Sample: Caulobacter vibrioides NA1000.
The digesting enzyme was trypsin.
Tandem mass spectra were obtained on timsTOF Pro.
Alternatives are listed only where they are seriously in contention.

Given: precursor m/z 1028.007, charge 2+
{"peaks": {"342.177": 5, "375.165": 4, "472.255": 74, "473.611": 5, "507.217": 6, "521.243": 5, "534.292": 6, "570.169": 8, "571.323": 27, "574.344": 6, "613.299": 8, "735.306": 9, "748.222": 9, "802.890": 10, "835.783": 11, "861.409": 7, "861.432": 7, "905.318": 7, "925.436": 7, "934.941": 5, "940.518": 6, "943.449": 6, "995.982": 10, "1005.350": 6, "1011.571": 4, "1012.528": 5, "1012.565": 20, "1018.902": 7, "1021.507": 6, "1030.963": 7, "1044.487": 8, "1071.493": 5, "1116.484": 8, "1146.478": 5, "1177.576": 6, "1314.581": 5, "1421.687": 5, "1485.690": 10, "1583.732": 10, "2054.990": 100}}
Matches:
* VAYNGTM(ox)GAYAQAAVVPAER (confidence 0.90)
Modifications: oxidation on M7
Theoretical neutral mass: 2053.9891 Da
Source protein: Quinone oxidoreductase (qor, A0A0H3CEK4)
Location: 83-102
Measured neutral mass: 2053.999 Da
Explained peaks:
ion	m/z
y4	472.255
y5	571.323
y9	940.518
y10	1011.571
y17++	861.409
b13	1314.581
b16	1583.732
b7-H2O	735.306
prec	2054.990
internal AQAA	342.177